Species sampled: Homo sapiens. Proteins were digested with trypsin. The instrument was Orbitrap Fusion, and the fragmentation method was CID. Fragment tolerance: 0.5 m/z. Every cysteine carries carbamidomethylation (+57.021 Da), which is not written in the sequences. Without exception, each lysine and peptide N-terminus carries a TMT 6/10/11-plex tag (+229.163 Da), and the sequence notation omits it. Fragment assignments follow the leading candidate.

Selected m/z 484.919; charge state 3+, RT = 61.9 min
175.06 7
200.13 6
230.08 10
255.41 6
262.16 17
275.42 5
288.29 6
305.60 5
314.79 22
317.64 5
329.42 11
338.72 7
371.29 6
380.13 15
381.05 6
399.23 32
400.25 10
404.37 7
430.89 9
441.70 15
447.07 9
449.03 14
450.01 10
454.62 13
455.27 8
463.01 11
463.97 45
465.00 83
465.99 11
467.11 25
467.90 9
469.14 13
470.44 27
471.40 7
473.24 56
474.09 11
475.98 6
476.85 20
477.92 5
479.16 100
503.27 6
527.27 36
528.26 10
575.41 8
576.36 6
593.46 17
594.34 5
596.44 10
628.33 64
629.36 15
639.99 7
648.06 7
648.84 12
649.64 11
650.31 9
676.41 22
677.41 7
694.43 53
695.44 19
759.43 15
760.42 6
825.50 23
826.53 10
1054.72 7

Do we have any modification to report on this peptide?
No, nothing to report.

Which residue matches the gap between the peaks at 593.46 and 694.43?
The two peaks differ by 100.97; this matches threonine (T), residue mass 101.05.

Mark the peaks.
{"175.06": "y1+ +R", "262.16": "y2+ +S", "399.23": "y3+ +H", "200.13": "y3++", "527.27": "y4+ +Q", "628.33": "y5+ +T", "314.79": "y5++", "759.43": "y6+ +M", "380.13": "y6++", "430.89": "y7++ +T", "593.46": "b3+ +VYT", "694.43": "b4+ +T", "825.50": "b5+ +M", "463.97": "b6++ +T", "596.44": "b8++ +QH", "639.99": "b9++ +S", "371.29": "y6-H2O++", "575.41": "b3-H2O+", "676.41": "b4-H2O+", "404.37": "b5-H2O++", "479.16": "precursor-H2O+++", "400.25": "y3+ iso1", "528.26": "y4+ iso1", "594.34": "b3+ iso1", "629.36": "y5+ iso1", "677.41": "b4-H2O+ iso1", "695.44": "b4+ iso1", "760.42": "y6+ iso1", "826.53": "b5+ iso1"}

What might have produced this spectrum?
- VYTTMTQHSR - 99%

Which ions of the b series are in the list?
b3, b4, b5, b6, b8 and b9.

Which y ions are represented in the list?
y1, y2, y3, y4, y5, y6 and y7.

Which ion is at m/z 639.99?
That peak, m/z 639.99, is b9++: the first 9 residues (VYTTMTQHS), charge 2+.

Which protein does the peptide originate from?
Protein AHNAK2 (AHNAK2, Q8IVF2), residues 5534 to 5543.